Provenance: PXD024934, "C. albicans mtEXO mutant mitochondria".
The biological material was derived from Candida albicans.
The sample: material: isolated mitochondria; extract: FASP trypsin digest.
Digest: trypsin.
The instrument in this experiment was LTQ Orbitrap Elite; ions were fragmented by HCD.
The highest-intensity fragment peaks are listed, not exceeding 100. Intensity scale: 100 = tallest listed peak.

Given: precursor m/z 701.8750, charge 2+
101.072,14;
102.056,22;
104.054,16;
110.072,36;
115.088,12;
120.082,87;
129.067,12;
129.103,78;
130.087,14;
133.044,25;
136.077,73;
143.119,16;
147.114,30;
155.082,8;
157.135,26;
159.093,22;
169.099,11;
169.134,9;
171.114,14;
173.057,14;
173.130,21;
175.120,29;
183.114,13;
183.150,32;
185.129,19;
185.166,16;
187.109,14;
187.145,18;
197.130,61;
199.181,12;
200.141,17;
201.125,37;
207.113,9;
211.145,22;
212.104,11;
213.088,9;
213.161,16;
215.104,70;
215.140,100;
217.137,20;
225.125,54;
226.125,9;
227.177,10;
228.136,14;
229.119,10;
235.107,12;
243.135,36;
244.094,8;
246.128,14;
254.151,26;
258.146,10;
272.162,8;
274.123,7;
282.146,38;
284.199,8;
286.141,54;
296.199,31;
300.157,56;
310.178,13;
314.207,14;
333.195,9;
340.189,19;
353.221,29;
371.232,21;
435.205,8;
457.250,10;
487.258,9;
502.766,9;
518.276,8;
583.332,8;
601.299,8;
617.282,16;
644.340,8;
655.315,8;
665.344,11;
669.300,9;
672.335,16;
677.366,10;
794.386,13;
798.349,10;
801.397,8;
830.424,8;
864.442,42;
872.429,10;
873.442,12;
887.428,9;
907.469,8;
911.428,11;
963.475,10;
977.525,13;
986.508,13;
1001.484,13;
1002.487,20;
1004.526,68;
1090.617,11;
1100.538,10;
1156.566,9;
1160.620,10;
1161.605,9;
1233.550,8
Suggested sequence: EIGVPLEFNAWK (prob. 99%)
Elemental formula: C67H99N15O18; Mass error: +4.4 ppm; Share of listed intensity explained: 37%; Bonds covered: 9 of 11; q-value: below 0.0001; Protein match: Uncharacterized protein (CAALFM_C306050CA, A0A1D8PKI6); Position in protein: 103-114; Residues whose order the peaks leave open: E1-I2, N9-A10
Identified fragments:
| m/z | ion |
|---|---|
| 215.140 | a2 |
| 120.082 | imm F |
| 129.103 | y1-18 |
| 1004.526 | y8 |
| 300.157 | b3 |
| 225.125 | b2-18 |
| 282.146 | b3-18 |
| 243.135 | b2 |
| 147.114 | y1 |
| 254.151 | GVP internal |
| 102.056 | a1 |
| 159.093 | imm W |
| 340.189 | PLE internal |
| 672.335 | PLEFNA internal |
| 130.087 | y1-17 |
| 986.508 | y8-18 |
| 794.386 | y6 |
| 665.344 | y5 |
| 1160.620 | y10 |
| 333.195 | y2 |
| 502.766 | y8^2 |
| 487.258 | PLEF internal |
| 518.276 | y4 |
| 272.162 | a3 |
| 601.299 | PLEFN internal |
| 907.469 | y7 |
Probably mixed in: VDAIEAAIC(cam)FYK (2+, m/z 700.35): b2 215.104, b3 286.141, y2 310.178, y3 457.250, y4 617.282, y6 801.397, y8 1001.484